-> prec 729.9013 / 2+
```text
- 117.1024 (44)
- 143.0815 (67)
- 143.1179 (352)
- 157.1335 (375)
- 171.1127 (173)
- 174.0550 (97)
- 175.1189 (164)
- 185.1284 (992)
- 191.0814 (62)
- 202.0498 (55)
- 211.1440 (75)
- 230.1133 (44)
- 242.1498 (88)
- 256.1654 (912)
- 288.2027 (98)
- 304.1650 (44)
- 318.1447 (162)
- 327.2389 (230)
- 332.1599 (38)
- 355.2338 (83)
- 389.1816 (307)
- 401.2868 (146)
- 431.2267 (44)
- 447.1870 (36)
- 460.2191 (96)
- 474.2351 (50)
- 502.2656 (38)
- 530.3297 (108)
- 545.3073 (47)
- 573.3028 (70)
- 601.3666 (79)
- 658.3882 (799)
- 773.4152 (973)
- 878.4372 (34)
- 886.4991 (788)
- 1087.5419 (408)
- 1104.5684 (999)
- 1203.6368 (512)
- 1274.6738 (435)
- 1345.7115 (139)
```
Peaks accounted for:
y_1 +R	175.12
y_2 +L	288.20
y_3 +L	401.29
y_4 +E	530.33
y_5 +A	601.37
y_6 +G	658.39
y_7 +D	773.42
y_8 +L	886.50
y_9 +W[+31.9898]	1104.57
y_10 +V	1203.64
y_11 +A	1274.67
y_12 +A	1345.71
b_2 +IA	185.13
b_3 +A	256.17
b_4 +V	355.23
b_5 +W[+31.9898]	573.30
y_9-NH3	1087.54
a_2	157.13
a_4	327.24
a_5	545.31
internal AA	143.08
internal AV-CO	143.12
internal AV	171.11
internal AAV	242.15
internal W[+31.9898]L-CO	304.17
internal VW[+31.9898]	318.14
internal W[+31.9898]L	332.16
internal AVW[+31.9898]	389.18
internal VW[+31.9898]L	431.23
internal W[+31.9898]LD	447.19
internal AAVW[+31.9898]	460.22
internal AVW[+31.9898]L	502.27
Sequence: IAAVW[+31.9898]LDGAELLR
Posterior probability: 85%
Formula: C66H107N17O20
Error: +0.1 ppm
Matched intensity: 96%
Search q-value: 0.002
Residues whose order the peaks leave open: none

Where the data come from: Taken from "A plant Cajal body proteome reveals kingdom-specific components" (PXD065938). The sample was taken from Nicotiana benthamiana. Experimental condition: material: leaf; extract: streptavidin-enriched biotinylated proteins; treatment: biotin labelling; method: Q Exactive HF, top7; pooled peak list. The peptides come from proteins digested with trypsin. Charge deconvolution was applied to those fragments whose charge was readable.